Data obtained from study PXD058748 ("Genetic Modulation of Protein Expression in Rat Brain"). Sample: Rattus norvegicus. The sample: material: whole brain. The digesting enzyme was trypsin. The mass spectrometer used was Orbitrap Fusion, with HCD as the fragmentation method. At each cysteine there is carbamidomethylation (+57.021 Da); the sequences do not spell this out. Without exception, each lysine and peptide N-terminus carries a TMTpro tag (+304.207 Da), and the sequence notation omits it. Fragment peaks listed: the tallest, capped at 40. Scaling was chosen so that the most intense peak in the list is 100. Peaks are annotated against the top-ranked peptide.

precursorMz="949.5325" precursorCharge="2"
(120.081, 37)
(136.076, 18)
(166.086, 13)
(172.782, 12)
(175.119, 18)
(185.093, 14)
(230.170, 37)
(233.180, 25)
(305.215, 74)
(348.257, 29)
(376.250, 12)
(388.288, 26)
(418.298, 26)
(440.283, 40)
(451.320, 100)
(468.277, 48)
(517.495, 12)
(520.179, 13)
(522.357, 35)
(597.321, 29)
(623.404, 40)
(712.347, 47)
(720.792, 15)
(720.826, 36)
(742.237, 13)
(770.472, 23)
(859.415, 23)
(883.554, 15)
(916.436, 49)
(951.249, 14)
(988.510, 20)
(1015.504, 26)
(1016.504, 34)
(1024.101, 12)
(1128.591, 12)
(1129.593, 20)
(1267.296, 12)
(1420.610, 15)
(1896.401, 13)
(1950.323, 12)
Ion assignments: 120.08 [immonium F]; 136.08 [immonium Y]; 305.22 [intact tag]; 440.28 [a1]; 451.32 [y1]; 468.28 [b1]; 522.36 [y2]; 597.32 [b2]; 623.40 [y3]; 712.35 [b3]; 770.47 [y4]; 859.42 [b4]; 883.55 [y5]; 916.44 [b5]; 1015.50 [b6]; 1128.59 [b7]
Peptide call: YEDFGVLFTAK (almost certain, 99%)
Formula: C78[13C]14H138N14[15N]4O24 | Monoisotopic mass: 1897.0482 Da | Explained intensity: 58% | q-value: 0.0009 | From protein: Plasma alpha-L-fucosidase (Fuca2, Q6AYS4) | Order not fixed by the main ion series: none